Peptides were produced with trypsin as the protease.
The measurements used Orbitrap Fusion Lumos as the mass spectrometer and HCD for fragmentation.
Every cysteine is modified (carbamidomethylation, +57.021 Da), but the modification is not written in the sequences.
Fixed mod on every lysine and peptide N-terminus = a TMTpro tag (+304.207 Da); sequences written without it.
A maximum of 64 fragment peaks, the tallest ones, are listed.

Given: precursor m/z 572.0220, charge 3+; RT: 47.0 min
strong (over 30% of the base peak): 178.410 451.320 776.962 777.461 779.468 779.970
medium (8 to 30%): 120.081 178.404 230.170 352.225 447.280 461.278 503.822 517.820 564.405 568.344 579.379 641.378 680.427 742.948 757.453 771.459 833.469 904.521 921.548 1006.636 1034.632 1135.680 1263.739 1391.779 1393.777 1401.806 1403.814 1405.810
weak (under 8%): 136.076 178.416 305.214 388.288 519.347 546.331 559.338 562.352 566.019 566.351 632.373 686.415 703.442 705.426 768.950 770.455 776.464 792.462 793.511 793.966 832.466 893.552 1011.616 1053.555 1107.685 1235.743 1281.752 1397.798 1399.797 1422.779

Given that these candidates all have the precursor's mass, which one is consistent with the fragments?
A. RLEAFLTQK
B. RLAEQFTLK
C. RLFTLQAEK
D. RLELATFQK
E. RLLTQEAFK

(A)
Number of matched b and y ions: 15 for A, 4 for B, 4 for C, 9 for D and 3 for E.

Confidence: firm, 99%
Peak identities: 451.320 -> y1; 579.379 -> y2; 680.427 -> y3; 793.511 -> y4; 1011.616 -> y6; 703.442 -> b3; 352.225 -> b3²⁺; 921.548 -> b5; 461.278 -> b5²⁺; 1034.632 -> b6; 517.820 -> b6²⁺; 1135.680 -> b7; 568.344 -> b7²⁺; 1263.739 -> b8; 632.373 -> b8²⁺; 562.352 -> y2-NH3; 1235.743 -> y8-H2O; 686.415 -> b3-NH3; 757.453 -> b4-NH3; 904.521 -> b5-NH3; 559.338 -> b7-H2O²⁺; 893.552 -> a5; 1006.636 -> a6; 1107.685 -> a7; 566.019 -> precursor-H2O³⁺; 566.351 -> precursor-NH3³⁺; 120.081 -> immonium F; 305.214 -> cleaved tag